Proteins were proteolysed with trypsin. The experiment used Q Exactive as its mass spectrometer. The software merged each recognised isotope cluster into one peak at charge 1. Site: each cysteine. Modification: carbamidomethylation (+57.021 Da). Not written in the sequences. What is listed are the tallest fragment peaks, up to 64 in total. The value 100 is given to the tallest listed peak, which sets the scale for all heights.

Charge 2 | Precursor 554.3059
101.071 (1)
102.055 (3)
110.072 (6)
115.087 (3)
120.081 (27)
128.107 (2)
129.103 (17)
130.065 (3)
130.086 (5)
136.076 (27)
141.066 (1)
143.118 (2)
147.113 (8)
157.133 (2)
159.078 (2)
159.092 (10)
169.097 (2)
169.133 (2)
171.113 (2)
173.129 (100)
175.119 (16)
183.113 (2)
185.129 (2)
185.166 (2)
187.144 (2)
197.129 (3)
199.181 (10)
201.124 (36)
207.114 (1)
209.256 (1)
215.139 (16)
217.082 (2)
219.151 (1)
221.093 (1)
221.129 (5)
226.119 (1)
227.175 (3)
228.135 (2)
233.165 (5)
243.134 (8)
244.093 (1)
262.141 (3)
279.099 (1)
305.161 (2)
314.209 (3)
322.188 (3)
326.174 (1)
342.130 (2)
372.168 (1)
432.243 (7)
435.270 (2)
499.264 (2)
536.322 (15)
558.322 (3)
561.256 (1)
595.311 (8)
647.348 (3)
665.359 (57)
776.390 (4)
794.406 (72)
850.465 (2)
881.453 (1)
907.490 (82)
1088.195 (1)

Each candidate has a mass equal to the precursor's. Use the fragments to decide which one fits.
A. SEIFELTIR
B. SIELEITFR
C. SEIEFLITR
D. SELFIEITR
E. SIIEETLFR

E, SIIEETLFR. How many b and y ions does each candidate match? 2 for A, 6 for B, 2 for C, 2 for D and 9 for E.

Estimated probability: 0.99
Fragment matches:
102.055	immonium E
120.081	immonium F
173.129	a2
175.119	y1
183.113	b2-H2O
187.144	internal TL-CO
197.129	internal TL-H2O
199.181	internal II-CO
201.124	b2
215.139	internal TL
227.175	internal II
243.134	internal IE
305.161	y2-NH3
314.209	b3
322.188	y2
435.270	y3
536.322	y4
647.348	y5-H2O
665.359	y5
776.390	y6-H2O
794.406	y6
907.490	y7